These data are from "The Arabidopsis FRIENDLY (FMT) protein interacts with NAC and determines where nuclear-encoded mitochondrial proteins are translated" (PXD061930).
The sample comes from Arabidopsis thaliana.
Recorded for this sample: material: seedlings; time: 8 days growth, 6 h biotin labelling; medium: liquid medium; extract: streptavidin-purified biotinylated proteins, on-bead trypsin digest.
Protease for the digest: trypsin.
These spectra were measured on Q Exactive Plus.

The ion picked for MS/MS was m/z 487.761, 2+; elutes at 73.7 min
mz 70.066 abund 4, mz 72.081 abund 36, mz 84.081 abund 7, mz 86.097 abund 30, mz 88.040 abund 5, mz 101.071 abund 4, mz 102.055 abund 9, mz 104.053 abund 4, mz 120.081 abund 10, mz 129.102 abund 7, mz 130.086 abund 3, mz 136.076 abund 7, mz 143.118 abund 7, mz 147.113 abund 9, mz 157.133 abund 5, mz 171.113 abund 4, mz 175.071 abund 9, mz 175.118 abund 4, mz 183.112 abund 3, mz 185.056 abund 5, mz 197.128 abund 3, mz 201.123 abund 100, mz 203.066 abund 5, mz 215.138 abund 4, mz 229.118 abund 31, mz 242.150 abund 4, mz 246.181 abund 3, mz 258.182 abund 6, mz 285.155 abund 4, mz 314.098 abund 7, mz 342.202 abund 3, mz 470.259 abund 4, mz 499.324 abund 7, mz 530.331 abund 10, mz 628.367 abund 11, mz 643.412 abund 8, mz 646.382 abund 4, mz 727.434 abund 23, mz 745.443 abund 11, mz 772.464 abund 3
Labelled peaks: 72.081 -> imm. V, 86.097 -> imm. L/I, 530.331 -> y5, 147.113 -> y1, 102.055 -> imm. E, 175.071 -> a2, 643.412 -> y6, 84.081 -> imm. K-NH3, 129.102 -> y1-H2O, 314.098 -> b3-H2O, 185.056 -> b2-H2O, 203.066 -> b2, 88.040 -> a1, 285.155 -> internal IGN, 130.086 -> y1-NH3, 246.181 -> y2
Top hit: DSEIGNLVK
Confidence: 99%
Mods: none; Molecular formula: C41H71N11O16; Monoisotopic mass: 973.5080 Da; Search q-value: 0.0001; Residues whose order the peaks leave open: D1-S2, G5-L7